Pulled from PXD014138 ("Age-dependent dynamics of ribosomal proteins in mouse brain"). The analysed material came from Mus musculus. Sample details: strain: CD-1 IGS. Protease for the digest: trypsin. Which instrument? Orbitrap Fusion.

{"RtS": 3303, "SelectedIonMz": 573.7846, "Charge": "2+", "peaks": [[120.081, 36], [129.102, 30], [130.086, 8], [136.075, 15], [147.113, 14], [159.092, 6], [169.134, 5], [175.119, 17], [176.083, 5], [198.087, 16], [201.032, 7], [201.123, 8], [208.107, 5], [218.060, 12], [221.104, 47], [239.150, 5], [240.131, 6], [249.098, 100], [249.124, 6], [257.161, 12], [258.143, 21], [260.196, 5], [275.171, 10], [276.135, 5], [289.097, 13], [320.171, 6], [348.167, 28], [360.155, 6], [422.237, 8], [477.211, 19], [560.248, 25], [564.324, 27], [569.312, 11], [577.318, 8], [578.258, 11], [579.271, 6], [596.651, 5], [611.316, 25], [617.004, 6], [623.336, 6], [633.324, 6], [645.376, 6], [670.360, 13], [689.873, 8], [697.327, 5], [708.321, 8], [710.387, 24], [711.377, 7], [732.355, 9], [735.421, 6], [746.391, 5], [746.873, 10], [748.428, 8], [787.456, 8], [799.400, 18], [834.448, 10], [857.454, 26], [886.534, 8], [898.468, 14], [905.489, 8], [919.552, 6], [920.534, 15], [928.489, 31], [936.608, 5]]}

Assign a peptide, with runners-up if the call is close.
[Gln->pyro-Glu]-QHVETFFQK, 0.99

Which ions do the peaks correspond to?
immonium F (120.081); y1-H2O+ (129.102); y1-NH3+ (130.086); y1+ (147.113); a2+ (221.104); b2+ (249.098); int(TF) (249.124); y2-H2O+ (257.161); y2-NH3+ (258.143); y2+ (275.171); int(FQ) (276.135); a3+ (320.171); b3+ (348.167); y3+ (422.237); b4+ (477.211); b5-H2O+ (560.248); y4+ (569.312); b5+ (578.258); y5+ (670.360); y6+ (799.400); y7+ (898.468)